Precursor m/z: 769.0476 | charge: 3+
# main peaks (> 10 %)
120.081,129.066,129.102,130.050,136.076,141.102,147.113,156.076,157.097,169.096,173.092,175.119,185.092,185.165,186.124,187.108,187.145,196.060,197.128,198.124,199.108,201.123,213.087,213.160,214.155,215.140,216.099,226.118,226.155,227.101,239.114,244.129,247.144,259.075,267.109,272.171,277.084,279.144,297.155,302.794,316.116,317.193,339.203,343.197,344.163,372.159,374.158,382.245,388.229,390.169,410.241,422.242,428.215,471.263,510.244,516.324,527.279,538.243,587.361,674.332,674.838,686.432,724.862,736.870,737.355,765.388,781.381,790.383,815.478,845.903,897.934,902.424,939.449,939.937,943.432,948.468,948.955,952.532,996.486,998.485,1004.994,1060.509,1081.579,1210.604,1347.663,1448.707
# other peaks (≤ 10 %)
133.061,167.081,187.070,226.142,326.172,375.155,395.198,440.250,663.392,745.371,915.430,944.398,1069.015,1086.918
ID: APQLTSQMTHEEHEVAKAAAR (99%)
Mass error: -3.1 ppm
Bonds covered: 18 of 20
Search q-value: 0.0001
Precursor neutral mass: 2304.121 Da
Order not shown by the fragments: S6-Q7
Assigned peaks:
  175.119 y1
  317.193 y3
  388.229 y4
  516.324 y5
  587.361 y6
  686.432 y7
  815.478 y8
  952.532 y9
  1081.579 y10
  1210.604 y11
  1347.663 y12
  674.332 y12++
  1448.707 y13
  724.862 y13++
  790.383 y14++
  897.934 y16++
  948.468 y17++
  1004.994 y18++
  1069.015 y19++
  745.371 y20+++
  169.096 b2
  297.155 b3
  410.241 b4
  781.381 y14-H2O++
  845.903 y15-NH3++
  939.449 y17-H2O++
  939.937 y17-NH3++
  996.486 y18-NH3++
  1060.509 y19-NH3++
  279.144 b3-H2O
  141.102 a2
  382.245 a4
  339.203 int(PQL)
  343.197 int(QLT)
  440.250 int(PQLT)
  527.279 int(PQLTS)
  674.838 y12++ isotope

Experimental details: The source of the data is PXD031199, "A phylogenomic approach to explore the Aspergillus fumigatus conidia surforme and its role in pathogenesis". The sample: material: conidial surface peptides (trypsin shaving); medium: potato dextrose agar. Enzyme: trypsin. Spectra from Q Exactive HF.